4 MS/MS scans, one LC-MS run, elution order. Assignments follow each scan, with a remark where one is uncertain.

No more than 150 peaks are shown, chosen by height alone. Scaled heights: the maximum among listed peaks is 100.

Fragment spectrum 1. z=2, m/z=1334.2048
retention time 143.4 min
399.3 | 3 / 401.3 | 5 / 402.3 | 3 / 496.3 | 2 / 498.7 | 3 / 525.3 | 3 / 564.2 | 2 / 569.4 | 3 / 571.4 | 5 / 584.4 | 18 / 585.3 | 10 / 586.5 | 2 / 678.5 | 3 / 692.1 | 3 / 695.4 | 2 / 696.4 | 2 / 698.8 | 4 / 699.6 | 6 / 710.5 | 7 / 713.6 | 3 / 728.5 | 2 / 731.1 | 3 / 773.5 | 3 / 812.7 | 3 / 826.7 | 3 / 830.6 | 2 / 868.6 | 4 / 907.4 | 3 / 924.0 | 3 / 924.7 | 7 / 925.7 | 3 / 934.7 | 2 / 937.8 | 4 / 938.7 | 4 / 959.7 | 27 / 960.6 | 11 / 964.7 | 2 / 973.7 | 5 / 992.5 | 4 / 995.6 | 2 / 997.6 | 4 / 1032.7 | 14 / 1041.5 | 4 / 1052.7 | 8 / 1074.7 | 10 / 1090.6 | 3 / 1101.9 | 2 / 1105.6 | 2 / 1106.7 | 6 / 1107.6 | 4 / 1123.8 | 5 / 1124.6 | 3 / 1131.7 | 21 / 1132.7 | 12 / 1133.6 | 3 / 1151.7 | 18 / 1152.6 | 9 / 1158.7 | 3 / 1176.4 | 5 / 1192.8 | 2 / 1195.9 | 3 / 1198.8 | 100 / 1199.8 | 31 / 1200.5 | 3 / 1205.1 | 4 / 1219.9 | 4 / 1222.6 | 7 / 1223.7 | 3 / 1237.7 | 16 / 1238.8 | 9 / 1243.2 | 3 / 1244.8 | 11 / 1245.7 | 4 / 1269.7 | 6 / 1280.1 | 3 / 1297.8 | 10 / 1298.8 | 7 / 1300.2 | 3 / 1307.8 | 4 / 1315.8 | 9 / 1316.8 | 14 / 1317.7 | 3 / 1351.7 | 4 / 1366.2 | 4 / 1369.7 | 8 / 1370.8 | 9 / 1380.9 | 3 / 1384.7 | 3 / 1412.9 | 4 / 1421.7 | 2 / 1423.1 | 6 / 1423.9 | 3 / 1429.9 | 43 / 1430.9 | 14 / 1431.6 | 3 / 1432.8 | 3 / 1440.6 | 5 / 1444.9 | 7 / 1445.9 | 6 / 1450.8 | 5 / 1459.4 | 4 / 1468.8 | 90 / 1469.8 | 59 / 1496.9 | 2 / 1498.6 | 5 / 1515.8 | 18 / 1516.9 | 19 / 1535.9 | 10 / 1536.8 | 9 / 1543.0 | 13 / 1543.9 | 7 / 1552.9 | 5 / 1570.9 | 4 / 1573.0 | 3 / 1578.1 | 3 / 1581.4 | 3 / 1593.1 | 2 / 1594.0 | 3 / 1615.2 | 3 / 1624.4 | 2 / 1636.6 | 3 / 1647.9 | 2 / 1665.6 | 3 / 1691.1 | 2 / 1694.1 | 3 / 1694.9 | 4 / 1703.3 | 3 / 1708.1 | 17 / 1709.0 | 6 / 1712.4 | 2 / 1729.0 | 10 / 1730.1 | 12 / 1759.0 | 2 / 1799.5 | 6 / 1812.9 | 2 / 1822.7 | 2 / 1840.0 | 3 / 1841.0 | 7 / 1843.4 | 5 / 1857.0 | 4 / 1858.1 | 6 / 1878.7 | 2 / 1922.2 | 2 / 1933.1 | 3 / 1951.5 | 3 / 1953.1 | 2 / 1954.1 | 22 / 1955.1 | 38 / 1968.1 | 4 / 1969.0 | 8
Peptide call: VKLEDQPQWINALGDFIQAVPER via the M+1 peak
Probability correct: 0.70
Not ruled out: VKLEDQPQWLNALGDFIQAVPER via the M+1 peak, 0.30
These differ only by I and L, which have the same mass.
What each peak is (best match): 1429.9 y13, 959.7 y8, 1954.1 y17, 1131.7 y10, 1708.1 b15, 1237.7 b10, 1430.9 y13 iso1, 1032.7 y18-H2O 2+, 1543.0 y14, 1132.7 y10 iso1, 1730.1 y15 iso1, 1244.8 y11, 960.6 y8 iso1, 1729.0 y15, 1535.9 b13, 1297.8 y12-H2O, 1074.7 y9, 1536.8 b13 iso1, 1238.8 b10 iso1, 1315.8 y12, 1543.9 y14 iso1, 1106.7 b9-H2O, 1709.0 b15 iso1, 571.4 y5, 401.3 y3, 1968.1 b17, 1245.7 y11 iso1, 938.7 b8, 1857.0 y16, 1840.0 y16-NH3, 713.6 b6, 812.7 y7, 1593.1 b14, 695.4 b6-H2O

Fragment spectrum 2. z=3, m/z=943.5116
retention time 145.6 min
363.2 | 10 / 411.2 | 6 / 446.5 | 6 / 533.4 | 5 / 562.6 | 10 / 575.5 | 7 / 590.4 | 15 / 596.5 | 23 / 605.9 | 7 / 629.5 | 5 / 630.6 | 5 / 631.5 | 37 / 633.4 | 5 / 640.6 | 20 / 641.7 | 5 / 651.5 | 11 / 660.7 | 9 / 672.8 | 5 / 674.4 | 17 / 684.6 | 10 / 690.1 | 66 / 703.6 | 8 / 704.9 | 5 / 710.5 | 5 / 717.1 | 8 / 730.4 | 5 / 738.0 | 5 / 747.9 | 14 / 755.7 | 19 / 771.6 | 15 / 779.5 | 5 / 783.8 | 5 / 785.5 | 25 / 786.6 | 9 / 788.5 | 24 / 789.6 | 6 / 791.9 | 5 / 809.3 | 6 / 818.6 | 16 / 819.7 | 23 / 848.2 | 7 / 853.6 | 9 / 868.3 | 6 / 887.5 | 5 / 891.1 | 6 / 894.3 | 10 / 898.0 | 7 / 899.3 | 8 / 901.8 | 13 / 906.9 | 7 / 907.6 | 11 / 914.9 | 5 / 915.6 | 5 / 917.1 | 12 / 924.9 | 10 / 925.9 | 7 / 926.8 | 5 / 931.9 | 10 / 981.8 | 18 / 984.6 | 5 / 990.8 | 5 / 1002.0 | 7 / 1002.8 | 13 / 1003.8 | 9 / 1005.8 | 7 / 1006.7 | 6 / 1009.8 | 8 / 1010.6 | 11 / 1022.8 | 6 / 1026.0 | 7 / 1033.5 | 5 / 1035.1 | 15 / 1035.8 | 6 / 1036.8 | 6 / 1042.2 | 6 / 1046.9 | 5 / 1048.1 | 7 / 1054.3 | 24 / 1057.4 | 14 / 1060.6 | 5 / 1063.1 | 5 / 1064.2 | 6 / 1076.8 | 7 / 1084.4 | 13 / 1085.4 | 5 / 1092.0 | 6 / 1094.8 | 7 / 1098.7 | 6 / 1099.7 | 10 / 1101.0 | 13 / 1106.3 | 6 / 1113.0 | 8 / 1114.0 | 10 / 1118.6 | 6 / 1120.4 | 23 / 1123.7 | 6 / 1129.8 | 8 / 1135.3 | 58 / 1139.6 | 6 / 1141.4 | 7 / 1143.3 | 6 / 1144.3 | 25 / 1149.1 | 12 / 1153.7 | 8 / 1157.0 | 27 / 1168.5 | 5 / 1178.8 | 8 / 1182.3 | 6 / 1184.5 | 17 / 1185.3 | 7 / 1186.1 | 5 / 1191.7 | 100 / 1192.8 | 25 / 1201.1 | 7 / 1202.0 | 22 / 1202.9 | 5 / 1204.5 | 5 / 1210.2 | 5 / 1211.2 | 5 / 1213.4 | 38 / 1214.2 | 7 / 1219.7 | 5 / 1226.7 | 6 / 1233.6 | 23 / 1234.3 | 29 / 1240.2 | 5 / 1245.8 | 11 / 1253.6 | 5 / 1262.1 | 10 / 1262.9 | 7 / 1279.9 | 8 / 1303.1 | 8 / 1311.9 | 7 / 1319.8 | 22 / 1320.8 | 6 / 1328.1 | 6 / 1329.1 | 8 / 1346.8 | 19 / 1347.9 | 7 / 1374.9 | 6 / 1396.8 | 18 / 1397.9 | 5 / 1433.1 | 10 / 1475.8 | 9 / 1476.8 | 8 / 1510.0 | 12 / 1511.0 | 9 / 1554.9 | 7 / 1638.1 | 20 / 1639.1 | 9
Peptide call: [+57.0215]-LVEMVRPQLSSVIQPLYDIGAVGMR
Probability correct: 0.45
Not ruled out: LVEM[+57.0215]VRPQLSSVIQPLYDIGAVGMR, 0.10; LVE[+57.0215]MVRPQLSSVIQPLYDIGAVGMR, 0.05
These differ only in where the modification sits.
What each peak is (best match): 1191.7 y11, 690.1 b12-H2O 2+, 785.5 b6, 819.7 b14 2+, 1120.4 b19 2+, 1233.6 b22 2+, 596.5 y11 2+, 1319.8 y12, 1638.1 b14, 755.7 b13 2+, 1396.8 b12, 981.8 y9, 1184.5 b21 2+, 818.6 y8, 590.4 y6, 1101.0 y20 2+, 1149.1 b20 2+, 1510.0 b13, 1010.6 b8, 924.9 b16 2+, 363.2 y3, 562.6 b9 2+, 1511.0 b13 iso1, 1639.1 b14 iso1, 660.7 y12 2+, 786.6 b6 iso1, 853.6 y16 2+, 703.6 y7, 717.1 y13 2+, 1094.8 y10, 1320.8 y12 iso1, 1022.8 y19 2+, 1123.7 b9, 1397.9 b12 iso1, 533.4 y5, 629.5 b5

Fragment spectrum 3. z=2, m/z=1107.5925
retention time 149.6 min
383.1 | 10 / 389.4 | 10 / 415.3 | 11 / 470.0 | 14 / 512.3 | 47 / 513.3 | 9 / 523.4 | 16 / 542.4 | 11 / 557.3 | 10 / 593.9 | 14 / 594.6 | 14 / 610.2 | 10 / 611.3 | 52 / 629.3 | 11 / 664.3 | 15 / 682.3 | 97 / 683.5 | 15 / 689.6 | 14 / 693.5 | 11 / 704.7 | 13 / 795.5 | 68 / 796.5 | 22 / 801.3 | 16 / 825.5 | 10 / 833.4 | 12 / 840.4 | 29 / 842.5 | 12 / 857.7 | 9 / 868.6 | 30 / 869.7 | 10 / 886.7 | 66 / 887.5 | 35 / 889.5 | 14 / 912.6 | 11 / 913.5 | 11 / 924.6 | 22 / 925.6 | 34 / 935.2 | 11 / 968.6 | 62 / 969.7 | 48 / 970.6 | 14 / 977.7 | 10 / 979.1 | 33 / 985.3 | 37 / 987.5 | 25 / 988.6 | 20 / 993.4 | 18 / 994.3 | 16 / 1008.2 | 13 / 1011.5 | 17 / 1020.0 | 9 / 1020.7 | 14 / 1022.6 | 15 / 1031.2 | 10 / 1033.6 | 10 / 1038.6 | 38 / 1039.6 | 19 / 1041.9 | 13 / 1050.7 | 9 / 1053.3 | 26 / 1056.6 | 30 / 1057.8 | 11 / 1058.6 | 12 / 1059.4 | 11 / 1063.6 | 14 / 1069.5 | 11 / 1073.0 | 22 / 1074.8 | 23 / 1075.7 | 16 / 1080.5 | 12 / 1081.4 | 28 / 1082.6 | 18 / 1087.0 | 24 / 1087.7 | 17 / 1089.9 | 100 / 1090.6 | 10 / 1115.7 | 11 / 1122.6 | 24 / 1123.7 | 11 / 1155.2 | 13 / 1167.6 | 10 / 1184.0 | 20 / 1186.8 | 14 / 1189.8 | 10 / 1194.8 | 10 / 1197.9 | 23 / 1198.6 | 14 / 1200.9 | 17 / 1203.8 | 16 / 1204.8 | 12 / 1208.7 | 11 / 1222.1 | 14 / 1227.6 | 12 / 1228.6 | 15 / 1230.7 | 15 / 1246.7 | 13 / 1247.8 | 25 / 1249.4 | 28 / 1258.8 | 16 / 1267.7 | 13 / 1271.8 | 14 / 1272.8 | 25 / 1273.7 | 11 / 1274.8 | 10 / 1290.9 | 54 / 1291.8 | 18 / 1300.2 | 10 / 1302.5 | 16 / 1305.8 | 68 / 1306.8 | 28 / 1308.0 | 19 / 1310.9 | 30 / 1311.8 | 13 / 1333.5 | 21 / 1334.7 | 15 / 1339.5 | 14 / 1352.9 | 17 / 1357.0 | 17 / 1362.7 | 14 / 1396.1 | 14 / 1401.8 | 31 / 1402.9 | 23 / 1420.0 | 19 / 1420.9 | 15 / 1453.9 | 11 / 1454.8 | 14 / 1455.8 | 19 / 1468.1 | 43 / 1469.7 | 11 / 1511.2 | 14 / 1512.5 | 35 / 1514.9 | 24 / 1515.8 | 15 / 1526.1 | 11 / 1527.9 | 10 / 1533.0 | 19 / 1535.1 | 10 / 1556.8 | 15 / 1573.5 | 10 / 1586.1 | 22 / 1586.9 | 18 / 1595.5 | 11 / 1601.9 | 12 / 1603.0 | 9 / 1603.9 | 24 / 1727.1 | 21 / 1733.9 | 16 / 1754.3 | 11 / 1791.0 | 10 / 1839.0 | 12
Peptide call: [+26.0157]-VAWEVALESESTPTSLVLTR
Probability correct: 0.85
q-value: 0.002; Protein match: Transketolase (tkt, P66962); Protein's organism: Staphylococcus aureus
What each peak is: 682.3 b6, 795.5 b7, 886.7 y8, 1290.9 y12, 611.3 b5, 512.3 b4, 887.5 y8 iso1, 987.5 y9, 1603.9 y15, 1122.6 b10-H2O, 1074.8 y10, 796.5 b7 iso1, 924.6 b8, 988.6 y9 iso1, 1533.0 y14, 1291.8 y12 iso1, 1011.5 b9, 1203.8 y11, 1075.7 y10 iso1, 683.5 b6 iso1, 664.3 b6-H2O, 1204.8 y11 iso1, 1227.6 b11, 1123.7 b10-H2O iso1, 383.1 b3, 389.4 y3, 513.3 b4 iso1

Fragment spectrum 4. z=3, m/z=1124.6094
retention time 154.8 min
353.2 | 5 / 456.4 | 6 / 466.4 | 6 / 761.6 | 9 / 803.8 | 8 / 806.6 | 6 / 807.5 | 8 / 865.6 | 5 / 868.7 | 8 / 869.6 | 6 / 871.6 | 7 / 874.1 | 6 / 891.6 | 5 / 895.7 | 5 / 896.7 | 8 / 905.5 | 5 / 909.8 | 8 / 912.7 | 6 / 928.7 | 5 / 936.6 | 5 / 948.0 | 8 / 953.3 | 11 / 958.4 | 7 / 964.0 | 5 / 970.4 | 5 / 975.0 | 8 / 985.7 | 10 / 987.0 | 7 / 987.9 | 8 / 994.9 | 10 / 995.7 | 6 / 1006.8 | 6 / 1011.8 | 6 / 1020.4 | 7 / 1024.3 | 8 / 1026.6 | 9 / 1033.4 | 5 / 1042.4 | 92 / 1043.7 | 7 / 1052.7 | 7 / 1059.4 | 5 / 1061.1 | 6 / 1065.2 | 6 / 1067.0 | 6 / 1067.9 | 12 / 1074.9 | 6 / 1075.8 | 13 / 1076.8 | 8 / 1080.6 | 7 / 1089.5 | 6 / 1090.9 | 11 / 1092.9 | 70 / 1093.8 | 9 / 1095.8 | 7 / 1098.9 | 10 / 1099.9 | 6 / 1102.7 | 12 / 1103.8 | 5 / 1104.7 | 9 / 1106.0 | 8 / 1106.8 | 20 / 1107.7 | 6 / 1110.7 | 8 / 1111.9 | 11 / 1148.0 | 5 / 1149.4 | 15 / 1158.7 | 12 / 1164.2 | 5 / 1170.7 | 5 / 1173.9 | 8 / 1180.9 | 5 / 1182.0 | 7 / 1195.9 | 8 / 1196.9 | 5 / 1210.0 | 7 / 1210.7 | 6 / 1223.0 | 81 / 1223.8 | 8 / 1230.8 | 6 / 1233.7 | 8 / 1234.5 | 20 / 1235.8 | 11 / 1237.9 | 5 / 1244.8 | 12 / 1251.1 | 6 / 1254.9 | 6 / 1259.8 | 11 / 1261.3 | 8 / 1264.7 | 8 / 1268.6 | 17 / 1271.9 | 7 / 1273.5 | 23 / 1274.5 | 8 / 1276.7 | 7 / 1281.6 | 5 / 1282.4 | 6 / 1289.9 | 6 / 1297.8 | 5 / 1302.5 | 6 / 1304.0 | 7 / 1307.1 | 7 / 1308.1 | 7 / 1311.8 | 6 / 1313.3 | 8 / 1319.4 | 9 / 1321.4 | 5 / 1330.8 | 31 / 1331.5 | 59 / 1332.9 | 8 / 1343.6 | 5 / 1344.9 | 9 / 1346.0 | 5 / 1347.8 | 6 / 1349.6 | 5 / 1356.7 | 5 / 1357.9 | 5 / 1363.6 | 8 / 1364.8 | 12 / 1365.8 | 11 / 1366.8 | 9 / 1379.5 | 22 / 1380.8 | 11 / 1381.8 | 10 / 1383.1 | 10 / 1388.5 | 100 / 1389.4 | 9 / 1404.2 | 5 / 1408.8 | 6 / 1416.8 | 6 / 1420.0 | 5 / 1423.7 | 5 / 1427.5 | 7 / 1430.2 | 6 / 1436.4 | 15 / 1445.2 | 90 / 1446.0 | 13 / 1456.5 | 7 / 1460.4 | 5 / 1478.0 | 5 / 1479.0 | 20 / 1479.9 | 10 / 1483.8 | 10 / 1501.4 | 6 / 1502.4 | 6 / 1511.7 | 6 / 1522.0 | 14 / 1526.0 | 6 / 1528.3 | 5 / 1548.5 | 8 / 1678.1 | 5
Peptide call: GLLSIIDN[+0.9840]TFLTPYLSTPLAEGADIVLHSATK
Probability correct: 0.50
What each peak is: 1388.5 y26 2+, 1042.4 y20 2+, 1445.2 y27 2+, 1223.0 y23 2+, 1092.9 y21 2+, 1330.8 y25 2+, 1273.5 y24 2+, 1149.4 y22 2+, 1522.0 y15, 1067.9 y30 3+, 1483.8 b28 2+, 761.6 y15 2+, 975.0 b18 2+, 1311.8 y13, 353.2 b4-H2O

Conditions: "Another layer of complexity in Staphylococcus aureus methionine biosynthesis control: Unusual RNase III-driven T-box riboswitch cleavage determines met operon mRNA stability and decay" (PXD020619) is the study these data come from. The biological material was derived from Staphylococcus aureus subsp. aureus str. Newman. Enzyme: trypsin. The spectra were recorded with CID fragmentation. The fragment scans are low resolution (about ±0.5 m/z).